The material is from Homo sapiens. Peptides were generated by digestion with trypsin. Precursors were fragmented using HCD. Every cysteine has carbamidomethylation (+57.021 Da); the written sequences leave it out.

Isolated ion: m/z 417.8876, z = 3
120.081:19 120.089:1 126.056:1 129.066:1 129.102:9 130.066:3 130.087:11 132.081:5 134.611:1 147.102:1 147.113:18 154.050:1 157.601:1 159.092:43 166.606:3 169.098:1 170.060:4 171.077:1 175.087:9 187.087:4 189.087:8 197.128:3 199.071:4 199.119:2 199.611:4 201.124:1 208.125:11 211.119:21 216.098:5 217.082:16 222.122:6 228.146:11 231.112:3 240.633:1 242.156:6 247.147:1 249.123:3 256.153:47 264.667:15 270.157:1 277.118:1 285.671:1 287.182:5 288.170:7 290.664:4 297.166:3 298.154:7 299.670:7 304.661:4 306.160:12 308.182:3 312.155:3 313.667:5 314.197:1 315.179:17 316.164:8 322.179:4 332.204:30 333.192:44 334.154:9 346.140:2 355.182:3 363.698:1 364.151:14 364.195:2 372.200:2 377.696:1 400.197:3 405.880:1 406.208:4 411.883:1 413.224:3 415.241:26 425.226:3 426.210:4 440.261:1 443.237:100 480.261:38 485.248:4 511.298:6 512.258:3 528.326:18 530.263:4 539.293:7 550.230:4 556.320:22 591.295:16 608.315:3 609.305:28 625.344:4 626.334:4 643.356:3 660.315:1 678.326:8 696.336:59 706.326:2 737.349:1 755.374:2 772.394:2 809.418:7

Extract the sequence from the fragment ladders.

Given a precursor m/z of 417.8876 and a charge of 3+, the neutral mass equals 1250.641 Da.

y ions read from the C-terminal end; the starting point is water plus a proton (19.018):
y1 147.113: +128.095 = K
y2 333.192: +186.079 = W
y3 480.261: +147.069 = F
y4 609.305: +129.044 = E
y5 696.336: +87.031 = S
y6 809.418: +113.082 = L/I
Last y ion to whole peptide (MH+): 442.23 = an unresolved gap

b-ion series, N-terminus onward, starting at 1.007 (a proton):
b2 228.146: +227.139 = possibly A + R, or L/I + N, or Q + V (order not shown)
b3 315.179: +87.033 = S
b4 443.237: +128.058 = Q
b5 556.320: +113.083 = L/I
b6 643.356: +87.036 = S
b7 772.394: +129.038 = E
The last b ion falls 461.24 short of MH+ minus water, which corresponds to an unresolved gap

Reading, N- to C-terminus: [227.139]SQLSEFWK (unresolved stretches are given as masses). L = Leu or Ile.

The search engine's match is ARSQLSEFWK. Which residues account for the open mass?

Gap 227.139 -> AR (227.138)
Its calculated mass is 1250.641 Da, and the precursor gives 1250.641.

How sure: very strong, 99%
Labelled peaks: Imm-F = 120.081, y1-H2O = 129.102, y1-NH3 = 130.087, y1 = 147.113, Imm-W = 159.092, int SE-CO = 189.087, int SE-H2O = 199.071, int LS = 201.124, b2-NH3 = 211.119, int SQ = 216.098, int SE = 217.082, b4++ = 222.122, b2 = 228.146, y3++ = 240.633, int EF-CO = 249.123, int EF = 277.118, a3 = 287.182, b3-H2O = 297.166, b3-NH3 = 298.154, int FW-CO = 306.160, b6-NH3++ = 313.667, b3 = 315.179, y2-NH3 = 316.164, b6++ = 322.179, y2 = 333.192, int FW = 334.154, int SEF-H2O = 346.140, int SEF = 364.151, int RSQ = 372.200, b7-H2O++ = 377.696, parent-H2O+++ = 411.883, a4 = 415.241, b4-H2O = 425.226, b4-NH3 = 426.210, b4 = 443.237, y3 = 480.261, a5 = 528.326, b5-NH3 = 539.293, int SEFW = 550.230, b5 = 556.320, y4-H2O = 591.295, y4 = 609.305, b6-H2O = 625.344, b6 = 643.356, y5-H2O = 678.326, y5 = 696.336, b7-NH3 = 755.374, b7 = 772.394, y6 = 809.418